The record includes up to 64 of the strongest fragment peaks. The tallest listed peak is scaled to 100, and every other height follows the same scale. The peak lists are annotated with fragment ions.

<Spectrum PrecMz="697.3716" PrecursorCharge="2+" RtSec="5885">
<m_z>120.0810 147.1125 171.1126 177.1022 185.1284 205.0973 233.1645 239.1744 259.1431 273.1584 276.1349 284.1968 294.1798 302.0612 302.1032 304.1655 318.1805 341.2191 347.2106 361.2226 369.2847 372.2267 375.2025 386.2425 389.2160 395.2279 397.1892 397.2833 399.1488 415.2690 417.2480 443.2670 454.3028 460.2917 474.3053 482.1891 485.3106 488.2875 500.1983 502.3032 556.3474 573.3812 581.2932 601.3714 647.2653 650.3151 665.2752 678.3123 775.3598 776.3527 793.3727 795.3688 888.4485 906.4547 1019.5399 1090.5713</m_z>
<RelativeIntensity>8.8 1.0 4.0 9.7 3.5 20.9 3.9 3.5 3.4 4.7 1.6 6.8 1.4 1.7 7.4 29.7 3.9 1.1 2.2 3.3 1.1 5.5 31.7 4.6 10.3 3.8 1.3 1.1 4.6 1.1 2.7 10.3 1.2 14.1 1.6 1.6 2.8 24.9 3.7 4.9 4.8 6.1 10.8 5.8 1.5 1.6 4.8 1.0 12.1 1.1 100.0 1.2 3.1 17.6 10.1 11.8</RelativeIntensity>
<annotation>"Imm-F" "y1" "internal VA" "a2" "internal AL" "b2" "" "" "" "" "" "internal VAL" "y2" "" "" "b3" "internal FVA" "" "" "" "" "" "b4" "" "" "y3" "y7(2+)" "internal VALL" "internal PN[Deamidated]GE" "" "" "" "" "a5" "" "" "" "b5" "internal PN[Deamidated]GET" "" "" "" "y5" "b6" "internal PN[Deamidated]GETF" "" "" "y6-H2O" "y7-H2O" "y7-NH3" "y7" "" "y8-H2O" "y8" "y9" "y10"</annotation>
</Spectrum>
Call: GFVALLPN[Deamidated]GETFK
Match probability: 0.95
Modifications: deamidation on N8; Calculated monoisotopic mass: 1392.7289 Da; Mass error: -0.2 ppm; Intensity explained: 78%; Backbone bonds with an ion: 9 of 12; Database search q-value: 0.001; Protein match: DUF2969 domain-containing protein (BSQ49_07000, A0A3S6QPQ6); Location: 41-53; Protein's organism: Liquorilactobacillus hordei; Neutral mass: 1392.729 Da

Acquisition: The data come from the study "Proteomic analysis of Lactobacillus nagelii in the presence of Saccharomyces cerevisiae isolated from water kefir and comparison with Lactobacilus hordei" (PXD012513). Cultures TCA-precipitated, acetone washed, urea lysis with glass-bead disruption, DTT reduction, chloroacetamide alkylation, trypsin digestion, C18 desalting; nanoLC C18 120 min gradient on Q Exactive HF, data-dependent HCD, label-free. Experimental condition: organism: Liquorilactobacillus hordei; strain: TMW 1.1822; material: whole culture cells; treatment: none (single culture); time: 10 hour; medium: water kefir medium. Digested with trypsin. Instrument and fragmentation method: Q Exactive HF, HCD.